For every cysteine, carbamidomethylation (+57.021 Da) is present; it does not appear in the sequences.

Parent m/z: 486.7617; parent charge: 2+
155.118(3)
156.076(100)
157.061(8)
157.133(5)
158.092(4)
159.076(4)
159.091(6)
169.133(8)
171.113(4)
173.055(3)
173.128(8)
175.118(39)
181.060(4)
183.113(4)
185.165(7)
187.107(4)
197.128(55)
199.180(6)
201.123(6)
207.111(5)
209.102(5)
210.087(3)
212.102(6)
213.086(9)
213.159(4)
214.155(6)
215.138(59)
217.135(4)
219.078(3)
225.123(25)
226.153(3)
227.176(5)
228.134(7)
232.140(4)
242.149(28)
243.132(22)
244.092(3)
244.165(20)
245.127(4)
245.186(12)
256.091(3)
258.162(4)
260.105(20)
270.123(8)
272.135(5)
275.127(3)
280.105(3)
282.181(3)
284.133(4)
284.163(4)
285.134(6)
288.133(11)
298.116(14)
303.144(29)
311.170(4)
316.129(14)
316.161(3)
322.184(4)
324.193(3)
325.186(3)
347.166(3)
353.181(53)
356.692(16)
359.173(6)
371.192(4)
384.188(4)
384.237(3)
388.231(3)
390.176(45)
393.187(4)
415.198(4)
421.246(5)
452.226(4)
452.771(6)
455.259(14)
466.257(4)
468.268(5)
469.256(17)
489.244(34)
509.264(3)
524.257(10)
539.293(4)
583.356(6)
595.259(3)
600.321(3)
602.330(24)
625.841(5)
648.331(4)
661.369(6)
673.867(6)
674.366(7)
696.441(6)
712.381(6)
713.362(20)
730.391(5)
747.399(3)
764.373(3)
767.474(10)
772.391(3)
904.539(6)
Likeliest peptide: ELQLVSFH - 0.99
Modified residues: none
Intensity explained: 48%
Cleavages seen: 6 of 7
Cleavage: one end was not made by the enzyme
Fragment matches: 156.076 y1, 185.165 int LV-28, 187.107 int VS, 213.159 int LV, 214.155 int LQ-28, 215.138 a2, 225.123 b2-18, 242.149 int LQ, 243.132 b2, 245.127 y4^2+, 285.134 y2-18, 303.144 y2, 353.181 b3-18, 356.692 y6-18^2+, 371.192 b3, 390.176 y3, 489.244 y4, 602.330 y5, 712.381 y6-18, 713.362 y6-17, 730.391 y6

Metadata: The sample originates from Nicotiana benthamiana. Sample details: material: leaf; treatment: AZD-8055 (TOR inhibitor); dose: 10 µM. Peptides were generated by digestion with trypsin. Peptides were fragmented with HCD and the spectra were recorded on Q Exactive.